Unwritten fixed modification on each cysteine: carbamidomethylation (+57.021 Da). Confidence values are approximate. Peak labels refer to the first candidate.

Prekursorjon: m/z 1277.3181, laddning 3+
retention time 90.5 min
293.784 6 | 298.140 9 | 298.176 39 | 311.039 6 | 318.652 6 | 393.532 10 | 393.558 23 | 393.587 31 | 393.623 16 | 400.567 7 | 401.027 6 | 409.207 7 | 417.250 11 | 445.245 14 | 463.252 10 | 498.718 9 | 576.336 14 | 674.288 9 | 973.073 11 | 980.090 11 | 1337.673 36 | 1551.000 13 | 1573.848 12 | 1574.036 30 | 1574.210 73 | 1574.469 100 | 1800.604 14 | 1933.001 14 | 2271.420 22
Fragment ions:
ion	m/z
y4	463.252
y5 +I	576.336
y11	1337.673
y16	1933.001
b3 +SPI	298.176
b4 +F	445.245
a4	417.250
internal PEA	298.140
Peptide candidates: {"SPIFPEALWTPEISTDLPHTLFPYCLIDISTQK": 0.60, "another sequence or form": 0.40}

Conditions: The sample derives from Schistosoma mansoni. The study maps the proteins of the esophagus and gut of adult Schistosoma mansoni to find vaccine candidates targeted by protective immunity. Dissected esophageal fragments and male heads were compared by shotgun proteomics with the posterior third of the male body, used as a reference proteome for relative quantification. Experimental condition: material: esophageal fragment; time: adult, 45 days after mouse infection. The digesting enzyme was trypsin.